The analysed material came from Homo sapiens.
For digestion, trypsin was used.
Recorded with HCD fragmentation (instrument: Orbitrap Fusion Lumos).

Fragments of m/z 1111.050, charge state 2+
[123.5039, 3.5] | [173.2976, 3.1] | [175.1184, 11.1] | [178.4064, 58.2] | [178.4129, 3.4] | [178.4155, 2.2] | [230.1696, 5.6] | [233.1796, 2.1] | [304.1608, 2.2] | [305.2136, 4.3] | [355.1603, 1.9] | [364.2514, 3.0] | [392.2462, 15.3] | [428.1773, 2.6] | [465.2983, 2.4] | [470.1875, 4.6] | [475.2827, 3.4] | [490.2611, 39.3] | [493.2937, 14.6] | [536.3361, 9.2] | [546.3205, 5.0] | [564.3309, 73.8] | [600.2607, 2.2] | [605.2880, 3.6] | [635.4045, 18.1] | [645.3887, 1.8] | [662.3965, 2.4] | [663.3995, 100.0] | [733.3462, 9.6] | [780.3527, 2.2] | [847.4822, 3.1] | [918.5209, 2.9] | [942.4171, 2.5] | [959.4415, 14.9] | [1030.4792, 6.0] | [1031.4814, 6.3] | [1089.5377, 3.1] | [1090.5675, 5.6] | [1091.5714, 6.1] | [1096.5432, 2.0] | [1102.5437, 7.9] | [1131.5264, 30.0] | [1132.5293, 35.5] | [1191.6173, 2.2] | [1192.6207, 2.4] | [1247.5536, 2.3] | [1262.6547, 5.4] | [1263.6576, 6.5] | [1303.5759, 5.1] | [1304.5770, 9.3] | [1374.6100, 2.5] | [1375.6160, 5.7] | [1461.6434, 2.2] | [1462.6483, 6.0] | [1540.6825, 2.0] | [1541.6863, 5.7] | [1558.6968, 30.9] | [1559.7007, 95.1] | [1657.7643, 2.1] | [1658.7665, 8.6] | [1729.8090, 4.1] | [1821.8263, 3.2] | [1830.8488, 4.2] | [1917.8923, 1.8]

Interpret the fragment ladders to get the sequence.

Precursor m/z = 1111.050, charge = 2+, neutral mass = 2220.085 Da.

y ladder as read from the C-terminus, with water plus a proton (19.018) as the base:
y1 175.1184: +156.1006 = R
y2 304.1608: +129.0424 = E
y4 490.2611: +186.1003 = a gap that could be S + V
y5 605.2880: +115.0269 = D
y6 733.3462: +128.0582 = Q
y8 959.4415: +226.0953 = a gap that could be E + P
y9 1030.4792: +71.0377 = A
y10 1131.5264: +101.0472 = T
y12 1303.5759: +172.0495 = a gap that could be D + G
y13 1374.6100: +71.0341 = A
y14 1461.6434: +87.0334 = S
y15 1558.6968: +97.0534 = P
y16 1657.7643: +99.0675 = V
Last y ion to whole peptide (MH+): 563.33 = a gap (residues unknown)

b series, read from the N-terminus, starting from a proton (1.007):
b1 392.2462: +391.2389 = S with the terminal +304.21
b2 493.2937: +101.0475 = T
b3 564.3309: +71.0372 = A
b4 663.3995: +99.0686 = V
b6 847.4822: +184.0827 = a gap that could be P + S
b7 918.5209: +71.0387 = A
b9 1090.5675: +172.0466 = a gap that could be D + G
b10 1191.6173: +101.0498 = T
b11 1262.6547: +71.0374 = A

That gives [TMTpro]-STAVPSA[172.0466]TA[226.0953]QD[186.1003]ER; these steps do not settle the rest.

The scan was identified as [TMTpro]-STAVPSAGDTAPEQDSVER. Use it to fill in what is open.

172.0466 Da is GD, whose residues add up to 172.048.
226.0953 Da is PE, whose residues add up to 226.095.
186.1003 Da is SV, whose residues add up to 186.100.
Total: 2220.083 Da calculated, 2220.085 Da from the precursor.

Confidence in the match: confident, 99%
Annotation:
175.1184 → y1
304.1608 → y2
490.2611 → y4
605.2880 → y5
733.3462 → y6
959.4415 → y8
1030.4792 → y9
1131.5264 → y10
1303.5759 → y12
1374.6100 → y13
1461.6434 → y14
1558.6968 → y15
1657.7643 → y16
392.2462 → b1
493.2937 → b2
564.3309 → b3
663.3995 → b4
847.4822 → b6
918.5209 → b7
1090.5675 → b9
1191.6173 → b10
1262.6547 → b11
942.4171 → y8-NH3
1540.6825 → y15-H2O
475.2827 → b2-H2O
546.3205 → b3-H2O
645.3887 → b4-H2O
364.2514 → a1
465.2983 → a2
536.3361 → a3
635.4045 → a4
1102.5437 → precursor-NH3++
355.1603 → internal PEQ
428.1773 → internal PSAGD
470.1875 → internal PEQD
305.2136 → whole tag
1031.4814 → y9 iso1
1091.5714 → b9 iso1
1132.5293 → y10 iso1
1192.6207 → b10 iso1
1263.6576 → b11 iso1